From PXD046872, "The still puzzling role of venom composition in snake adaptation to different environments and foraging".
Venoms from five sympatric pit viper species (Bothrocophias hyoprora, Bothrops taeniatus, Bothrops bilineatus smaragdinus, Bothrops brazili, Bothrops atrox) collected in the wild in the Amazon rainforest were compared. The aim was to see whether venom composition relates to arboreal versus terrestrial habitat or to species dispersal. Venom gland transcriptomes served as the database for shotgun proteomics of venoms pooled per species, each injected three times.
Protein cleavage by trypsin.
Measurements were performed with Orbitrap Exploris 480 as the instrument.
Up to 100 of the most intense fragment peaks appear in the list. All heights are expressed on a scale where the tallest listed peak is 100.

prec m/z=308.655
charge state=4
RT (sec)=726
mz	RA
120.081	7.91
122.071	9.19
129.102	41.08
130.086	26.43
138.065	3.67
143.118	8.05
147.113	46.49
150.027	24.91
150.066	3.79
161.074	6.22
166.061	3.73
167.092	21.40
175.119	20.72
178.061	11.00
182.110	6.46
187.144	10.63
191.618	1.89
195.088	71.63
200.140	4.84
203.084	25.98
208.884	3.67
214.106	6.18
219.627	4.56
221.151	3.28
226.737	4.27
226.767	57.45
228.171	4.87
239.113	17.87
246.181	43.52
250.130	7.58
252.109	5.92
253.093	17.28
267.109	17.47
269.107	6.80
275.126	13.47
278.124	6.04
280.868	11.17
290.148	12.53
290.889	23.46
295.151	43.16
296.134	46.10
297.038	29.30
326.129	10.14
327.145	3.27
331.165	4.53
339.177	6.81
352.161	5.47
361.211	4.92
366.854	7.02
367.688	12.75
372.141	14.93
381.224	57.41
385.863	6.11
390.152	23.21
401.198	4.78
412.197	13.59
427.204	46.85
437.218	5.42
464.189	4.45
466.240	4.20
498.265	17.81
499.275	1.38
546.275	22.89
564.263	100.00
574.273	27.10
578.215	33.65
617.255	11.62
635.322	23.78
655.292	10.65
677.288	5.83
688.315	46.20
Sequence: GHTLGMHHDVK
Chance of being right: 99%
Modifications: none
Molecular formula: C52H82N18O15S
Share of listed intensity explained: 32%
Bonds covered: 9 of 10
Protein: Snake venom metalloproteinase (A0A1L8D646)
Protein positions: 339-349
Precursor neutral mass: 1230.591 Da
Matched peaks:
b2 195.088
y1 147.113
b3 296.134
y2 246.181
y1-H2O 129.102
y1-NH3 130.086
y5 635.322
int HHD 390.152
a2 167.092
y4 498.265
y7++ 412.197
int GMH 326.129
b3-H2O 278.124
int HDV 352.161
y3 361.211
y2-H2O 228.171
b5 466.240